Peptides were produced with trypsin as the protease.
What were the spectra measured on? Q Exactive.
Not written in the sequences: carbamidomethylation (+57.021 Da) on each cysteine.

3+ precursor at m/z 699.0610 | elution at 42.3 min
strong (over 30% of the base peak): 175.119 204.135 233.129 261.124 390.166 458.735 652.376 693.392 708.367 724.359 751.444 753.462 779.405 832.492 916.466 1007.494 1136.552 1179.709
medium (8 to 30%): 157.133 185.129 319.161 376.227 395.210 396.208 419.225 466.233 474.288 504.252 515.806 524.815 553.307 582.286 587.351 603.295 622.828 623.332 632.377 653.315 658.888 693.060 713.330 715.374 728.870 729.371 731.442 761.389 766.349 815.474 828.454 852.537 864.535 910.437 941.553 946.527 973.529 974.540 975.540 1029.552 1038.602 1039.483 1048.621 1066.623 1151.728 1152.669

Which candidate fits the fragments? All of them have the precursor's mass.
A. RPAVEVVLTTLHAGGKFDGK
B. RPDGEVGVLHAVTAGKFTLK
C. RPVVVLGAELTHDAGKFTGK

(A)

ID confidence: almost certain, 99%
Annotated peaks:
- 204.14: y2
- 319.16: y3
- 466.23: y4
- 708.37: y7
- 779.41: y8
- 916.47: y9
- 458.74: y9++
- 1029.55: y10
- 553.31: b5
- 652.38: b6
- 751.44: b7
- 376.23: b7++
- 864.54: b8
- 1066.62: b10
- 1179.71: b11
- 658.89: b12++
- 815.47: b16++
- 946.53: b18++
- 761.39: y8-H2O
- 474.29: b9-H2O++
- 1048.62: b10-H2O
- 524.82: b10-H2O++
- 693.06: precursor-H2O+++
- 693.39: precursor-NH3+++
Another precursor seems to contribute: LIRDGVVVADNLTVESLKR, charge 3, m/z 699.74; its peaks: y1 175.12, y5 632.38, y6 731.44, b7 753.46, y7 832.49